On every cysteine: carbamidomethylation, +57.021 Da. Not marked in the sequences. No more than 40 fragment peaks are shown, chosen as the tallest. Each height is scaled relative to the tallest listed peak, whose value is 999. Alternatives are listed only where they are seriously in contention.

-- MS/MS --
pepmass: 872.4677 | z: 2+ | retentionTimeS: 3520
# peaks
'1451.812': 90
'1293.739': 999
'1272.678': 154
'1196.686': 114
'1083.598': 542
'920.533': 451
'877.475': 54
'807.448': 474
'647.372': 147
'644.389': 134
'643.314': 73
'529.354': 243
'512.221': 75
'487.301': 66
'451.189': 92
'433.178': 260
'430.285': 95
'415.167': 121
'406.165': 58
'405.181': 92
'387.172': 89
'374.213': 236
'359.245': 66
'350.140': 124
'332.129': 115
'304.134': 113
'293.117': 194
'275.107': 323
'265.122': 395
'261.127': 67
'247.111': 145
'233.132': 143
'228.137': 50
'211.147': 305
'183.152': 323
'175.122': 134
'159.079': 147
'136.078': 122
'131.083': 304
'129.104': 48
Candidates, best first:
- EYGTPLYIYDVAAIR - 0.99
Theoretical neutral mass: 1742.8879 Da
Mass error: +18.9 ppm
Intensity explained: 83%
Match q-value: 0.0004
Protein: Diaminopimelate decarboxylase (lysA, A0A1D2KJ48)
Location: 28-42
Organism: Brochothrix thermosphacta
Observed mass: 1742.921 Da
Order taken from the database: E1-Y2, Y9-D10, A13-I14
Fragment ions: 131.08 is int. GT-CO | 136.08 is Y immonium | 159.08 is int. GT | 175.12 is y1 | 183.15 is int. PL-CO | 211.15 is int. PL | 265.12 is a2 | 275.11 is b2-H2O | 293.12 is b2 | 332.13 is b3-H2O | 350.14 is b3 | 359.25 is y3 | 374.21 is int. PLY | 430.29 is y4 | 433.18 is b4-H2O | 451.19 is b4 | 487.30 is int. PLYI | 529.35 is y5 | 643.31 is b6-H2O | 647.37 is y11++ | 807.45 is y7 | 920.53 is y8 | 1083.60 is y9 | 1196.69 is y10 | 1293.74 is y11 | 1451.81 is y13

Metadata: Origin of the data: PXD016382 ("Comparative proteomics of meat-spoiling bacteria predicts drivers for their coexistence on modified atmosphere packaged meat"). Recorded for this sample: material: bacterial cells; medium: meat simulation medium; time: exponential growth phase. Proteolysis was carried out with trypsin. The instrument in this experiment was Q Exactive HF-X; ions were fragmented by HCD.